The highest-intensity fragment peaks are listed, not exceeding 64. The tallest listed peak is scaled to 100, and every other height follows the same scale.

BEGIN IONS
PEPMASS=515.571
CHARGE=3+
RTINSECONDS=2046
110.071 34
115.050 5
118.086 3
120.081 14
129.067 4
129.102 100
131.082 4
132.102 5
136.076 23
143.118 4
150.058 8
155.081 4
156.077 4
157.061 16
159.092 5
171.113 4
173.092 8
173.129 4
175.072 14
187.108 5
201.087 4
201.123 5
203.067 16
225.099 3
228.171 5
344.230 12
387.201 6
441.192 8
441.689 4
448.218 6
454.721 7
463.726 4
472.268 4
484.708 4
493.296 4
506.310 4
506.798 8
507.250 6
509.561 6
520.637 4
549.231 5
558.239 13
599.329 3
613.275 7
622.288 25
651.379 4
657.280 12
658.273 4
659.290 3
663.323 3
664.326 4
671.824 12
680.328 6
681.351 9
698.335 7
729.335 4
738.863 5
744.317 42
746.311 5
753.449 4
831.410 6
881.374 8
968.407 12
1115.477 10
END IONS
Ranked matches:
1) SDVKFSHSGRYMM (very high)
Chemical formula: C66H101N19O20S2; Calculated mass: 1543.6912 Da; Intensity explained: 49%; Backbone bonds with an ion: 9 of 12; Order taken from the database: G9-M12
Annotation:
imm(H) 110.07
imm(F) 120.08
imm(Y) 136.08
y1 150.06
a2 175.07
b2 203.07
int. SH 225.10
int. VK 228.17
y7 2+ 441.19
y11 3+ 448.22
y8 2+ 484.71
prec-H2O 3+ 509.56
y9-H2O 2+ 549.23
y9 2+ 558.24
y10 2+ 622.29
y5 657.28
b6 664.33
y11 2+ 671.82
b12 2+ 698.34
y12 2+ 729.34
y6 744.32
y7 881.37
y8 968.41
y9 1115.48

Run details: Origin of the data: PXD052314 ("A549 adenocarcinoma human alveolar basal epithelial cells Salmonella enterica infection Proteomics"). The study's record names Escherichia coli and Homo sapiens. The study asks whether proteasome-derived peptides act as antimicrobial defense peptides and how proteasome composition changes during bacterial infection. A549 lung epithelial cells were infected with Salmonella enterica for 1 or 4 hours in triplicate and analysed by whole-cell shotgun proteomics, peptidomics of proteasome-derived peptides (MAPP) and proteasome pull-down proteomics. Sample details: strain: A549; material: cells. No protease was used to prepare these peptides. For these measurements the instrument was Orbitrap Exploris 480 and fragmentation was done by HCD.